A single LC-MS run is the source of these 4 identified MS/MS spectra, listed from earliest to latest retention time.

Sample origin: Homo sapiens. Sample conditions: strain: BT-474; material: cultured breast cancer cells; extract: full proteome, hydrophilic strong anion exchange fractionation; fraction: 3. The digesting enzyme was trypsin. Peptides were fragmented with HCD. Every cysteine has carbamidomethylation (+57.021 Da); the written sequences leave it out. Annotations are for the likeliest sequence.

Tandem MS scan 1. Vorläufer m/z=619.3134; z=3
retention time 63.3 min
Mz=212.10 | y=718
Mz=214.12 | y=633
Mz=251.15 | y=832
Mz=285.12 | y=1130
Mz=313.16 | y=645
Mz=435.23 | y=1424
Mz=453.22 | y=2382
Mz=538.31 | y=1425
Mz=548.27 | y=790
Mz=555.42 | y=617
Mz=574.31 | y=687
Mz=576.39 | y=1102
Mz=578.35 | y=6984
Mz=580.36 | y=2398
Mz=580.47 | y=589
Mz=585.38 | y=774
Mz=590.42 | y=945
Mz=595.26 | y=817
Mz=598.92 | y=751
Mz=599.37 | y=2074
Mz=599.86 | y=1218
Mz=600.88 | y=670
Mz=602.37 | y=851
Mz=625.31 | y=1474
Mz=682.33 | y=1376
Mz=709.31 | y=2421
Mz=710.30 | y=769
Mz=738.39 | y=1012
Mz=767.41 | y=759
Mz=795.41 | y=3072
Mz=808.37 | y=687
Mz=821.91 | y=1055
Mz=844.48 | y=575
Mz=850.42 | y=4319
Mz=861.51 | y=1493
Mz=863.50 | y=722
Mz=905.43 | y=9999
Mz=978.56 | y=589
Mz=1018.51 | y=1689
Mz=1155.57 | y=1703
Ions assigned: 435.23 y3, 595.26 y4, 709.31 y5, 808.37 y6, 905.43 y7, 453.22 y7++, 1018.51 y8, 1155.57 y9, 821.91 y13++, 548.27 y13+++, 850.42 y14++, 214.12 b2, 212.10 int PN, 251.15 int LH, 625.31 int PNYLH, 738.39 int PNYLHI
Candidates, best first: {"(+43.01)-LGPNYLHIPVNCPYR": 0.99}
Residues the ladder does not order: P3-L6, P13-R15

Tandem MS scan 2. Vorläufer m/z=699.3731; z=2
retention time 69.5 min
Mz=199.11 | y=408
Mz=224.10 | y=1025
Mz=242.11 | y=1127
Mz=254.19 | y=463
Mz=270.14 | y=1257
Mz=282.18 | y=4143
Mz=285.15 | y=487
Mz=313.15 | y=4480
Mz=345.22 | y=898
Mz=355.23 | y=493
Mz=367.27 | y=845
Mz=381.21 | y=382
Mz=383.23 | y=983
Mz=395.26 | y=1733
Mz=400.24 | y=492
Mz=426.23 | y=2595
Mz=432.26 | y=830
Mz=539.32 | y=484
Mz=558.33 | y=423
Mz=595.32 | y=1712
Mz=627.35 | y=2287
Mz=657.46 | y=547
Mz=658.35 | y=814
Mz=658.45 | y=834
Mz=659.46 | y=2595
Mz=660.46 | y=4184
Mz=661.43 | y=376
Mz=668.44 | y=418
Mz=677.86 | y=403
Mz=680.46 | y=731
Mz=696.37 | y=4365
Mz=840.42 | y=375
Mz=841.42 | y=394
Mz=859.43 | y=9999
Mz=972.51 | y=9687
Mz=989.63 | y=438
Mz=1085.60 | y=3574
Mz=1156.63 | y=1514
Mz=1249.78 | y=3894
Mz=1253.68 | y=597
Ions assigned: 345.22 y3, 432.26 y4, 595.32 y5, 696.37 y6, 859.43 y7, 972.51 y8, 1085.60 y9, 1156.63 y10, 1253.68 y11, 627.35 y11++, 242.11 b2, 313.15 b3, 426.23 b4, 539.32 b5, 841.42 y7-H2O, 224.10 b2-H2O, 285.15 a3, 282.18 int PAI, 395.26 int PAIL, 558.33 int PAILY
Candidates, best first: {"(+43.01)-TPAILYTYSGLR": 0.99}
Residues the ladder does not order: G10-R12

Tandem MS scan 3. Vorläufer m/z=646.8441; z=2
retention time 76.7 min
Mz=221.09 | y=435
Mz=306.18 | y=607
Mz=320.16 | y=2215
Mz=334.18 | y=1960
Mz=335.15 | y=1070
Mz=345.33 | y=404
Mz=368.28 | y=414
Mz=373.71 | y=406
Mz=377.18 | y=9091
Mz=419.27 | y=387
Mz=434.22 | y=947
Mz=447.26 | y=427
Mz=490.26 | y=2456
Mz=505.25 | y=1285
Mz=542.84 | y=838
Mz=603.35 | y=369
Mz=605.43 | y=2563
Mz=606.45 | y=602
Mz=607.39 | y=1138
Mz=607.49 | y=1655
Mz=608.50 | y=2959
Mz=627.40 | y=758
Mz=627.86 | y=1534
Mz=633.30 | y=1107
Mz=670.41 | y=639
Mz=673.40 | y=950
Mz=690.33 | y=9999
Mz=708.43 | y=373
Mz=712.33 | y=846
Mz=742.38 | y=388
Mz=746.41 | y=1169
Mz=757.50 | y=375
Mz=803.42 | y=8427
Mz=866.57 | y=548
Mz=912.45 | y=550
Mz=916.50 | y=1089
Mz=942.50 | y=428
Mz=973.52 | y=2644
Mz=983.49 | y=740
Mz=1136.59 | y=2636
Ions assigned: 335.15 y2, 434.22 y3, 505.25 y4, 690.33 y6, 803.42 y7, 916.50 y8, 973.52 y9, 1136.59 y10, 320.16 b2, 377.18 b3, 490.26 b4, 603.35 b5, 221.09 int YG, 334.18 int YGI, 447.26 int YGIL
Candidates, best first: {"(+43.01)-IYGILGQAVCR": 0.99}
Residues the ladder does not order: G6-Q7, C10-R11

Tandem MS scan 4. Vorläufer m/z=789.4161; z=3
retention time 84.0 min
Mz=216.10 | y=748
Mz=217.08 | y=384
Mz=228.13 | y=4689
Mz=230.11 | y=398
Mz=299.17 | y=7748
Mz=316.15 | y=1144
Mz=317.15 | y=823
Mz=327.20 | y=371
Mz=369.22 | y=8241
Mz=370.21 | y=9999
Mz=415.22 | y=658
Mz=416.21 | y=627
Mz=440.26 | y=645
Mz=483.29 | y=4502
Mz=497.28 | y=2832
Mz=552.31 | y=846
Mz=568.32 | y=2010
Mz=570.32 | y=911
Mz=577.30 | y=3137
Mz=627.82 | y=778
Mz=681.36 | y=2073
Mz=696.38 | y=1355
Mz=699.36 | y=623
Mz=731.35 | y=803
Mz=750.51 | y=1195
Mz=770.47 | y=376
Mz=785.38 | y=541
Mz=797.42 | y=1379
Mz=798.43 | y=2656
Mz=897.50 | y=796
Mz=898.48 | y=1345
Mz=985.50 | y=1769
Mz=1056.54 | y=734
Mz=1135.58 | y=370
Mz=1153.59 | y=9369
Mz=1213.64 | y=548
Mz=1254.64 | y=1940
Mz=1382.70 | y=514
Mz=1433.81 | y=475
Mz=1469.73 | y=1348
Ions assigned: 369.22 y3, 440.26 y4, 497.28 y5, 568.32 y6, 696.38 y7, 797.42 y8, 898.48 y9, 985.50 y10, 1056.54 y11, 1153.59 y12, 577.30 y12++, 1254.64 y13, 627.82 y13++, 1382.70 y14, 1469.73 y15, 228.13 b2, 299.17 b3, 370.21 b4, 483.29 b5, 570.32 b6, 699.36 b7, 798.43 b8, 897.50 b9, 1213.64 b12, 1135.58 y12-H2O, 552.31 b6-H2O, 681.36 b7-H2O, 216.10 int SQ, 217.08 int SE, 230.11 int QT, 316.15 int SEV, 317.15 int SQT, 327.20 int AAAI, 415.22 int SEVV, 416.21 int VSQT
Candidates, best first: {"(+43.01)-LAAAISEVVSQTPASTTQAGAPPR": 0.99}
Residues the ladder does not order: L1-A2, P22-R24